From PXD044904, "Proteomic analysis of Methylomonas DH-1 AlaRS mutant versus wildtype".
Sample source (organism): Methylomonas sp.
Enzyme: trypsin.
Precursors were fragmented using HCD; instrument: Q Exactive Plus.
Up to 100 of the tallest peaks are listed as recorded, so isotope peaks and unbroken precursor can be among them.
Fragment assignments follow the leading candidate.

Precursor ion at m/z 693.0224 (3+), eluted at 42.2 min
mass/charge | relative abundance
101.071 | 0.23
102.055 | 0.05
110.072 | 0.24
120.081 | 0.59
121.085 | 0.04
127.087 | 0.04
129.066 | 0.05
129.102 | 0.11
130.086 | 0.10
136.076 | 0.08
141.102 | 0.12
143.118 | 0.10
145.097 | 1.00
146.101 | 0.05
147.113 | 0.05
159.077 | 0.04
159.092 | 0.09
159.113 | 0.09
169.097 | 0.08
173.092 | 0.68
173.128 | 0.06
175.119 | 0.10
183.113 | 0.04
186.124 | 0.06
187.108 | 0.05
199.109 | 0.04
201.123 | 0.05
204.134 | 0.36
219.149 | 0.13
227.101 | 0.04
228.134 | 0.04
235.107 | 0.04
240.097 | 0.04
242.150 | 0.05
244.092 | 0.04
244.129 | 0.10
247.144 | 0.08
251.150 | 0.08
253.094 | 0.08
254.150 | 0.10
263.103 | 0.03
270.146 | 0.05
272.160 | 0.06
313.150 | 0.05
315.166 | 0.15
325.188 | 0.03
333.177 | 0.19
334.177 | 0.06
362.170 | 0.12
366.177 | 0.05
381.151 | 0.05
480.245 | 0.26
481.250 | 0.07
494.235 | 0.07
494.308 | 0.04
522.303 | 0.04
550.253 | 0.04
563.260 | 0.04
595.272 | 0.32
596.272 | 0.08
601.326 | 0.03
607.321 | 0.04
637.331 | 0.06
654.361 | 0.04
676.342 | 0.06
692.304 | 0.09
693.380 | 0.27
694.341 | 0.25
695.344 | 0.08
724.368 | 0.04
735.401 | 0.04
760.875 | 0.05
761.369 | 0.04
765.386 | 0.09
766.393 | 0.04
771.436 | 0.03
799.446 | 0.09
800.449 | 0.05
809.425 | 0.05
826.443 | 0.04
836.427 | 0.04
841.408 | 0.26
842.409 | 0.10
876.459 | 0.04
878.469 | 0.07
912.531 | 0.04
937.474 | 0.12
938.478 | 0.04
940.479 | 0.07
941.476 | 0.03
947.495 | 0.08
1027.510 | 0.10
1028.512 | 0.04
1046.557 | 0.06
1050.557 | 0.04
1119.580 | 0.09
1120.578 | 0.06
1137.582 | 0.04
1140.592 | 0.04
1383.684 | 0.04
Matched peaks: 147.113 y1 +K, 333.177 y2 +E[+57.0215], 480.245 y3 +F, 595.272 y4 +D, 841.408 y6 +FV, 940.479 y7 +V, 1027.510 y8 +S, 1140.592 y9 +L, 1383.684 y11 +DQ, 760.875 y12++ +H, 173.092 b2 +TA, 244.129 b3 +A, 937.474 b9, 1050.557 b10 +L, 1137.582 b11 +S, 129.102 y1-H2O, 130.086 y1-NH3, 315.166 y2-H2O, 313.150 b4-H2O, 1119.580 b11-H2O, 145.097 a2, 159.077 int(AS), 159.113 int(SV-CO), 169.097 int(SV-H2O), 173.128 int(SI-CO), 183.113 int(SI-H2O), 187.108 int(SV), 201.123 int(SI), 219.149 int(VF-CO), 235.107 int(DF-CO), 242.150 int(QL), 244.092 int(DQ), 247.144 int(VF), 251.150 int(LH), 253.094 int(HD), 254.150 int(ASI-H2O), 263.103 int(DF), 272.160 int(ASI), 334.177 int(SVF), 362.170 int(FVD), 366.177 int(LHD), 381.151 int(HDQ), 494.235 int(LHDQ), 101.071 immonium Q, 110.072 immonium H, 120.081 immonium F, 121.085 immonium F 13C, 146.101 a2 13C, 481.250 y3 13C, 596.272 y4 13C, 842.409 y6 13C, 938.478 b9 13C, 941.476 y7 13C, 1028.512 y8 13C, 1120.578 b11-H2O 13C
Peptide candidates:
1) TAASILHDQLSVFVDFE[+57.0215]K: 65%
2) TAASILHDQLSVFVDFEK[+57.0215]: 10%
The peaks do not settle the modification site.
Measured neutral mass: 2076.045 Da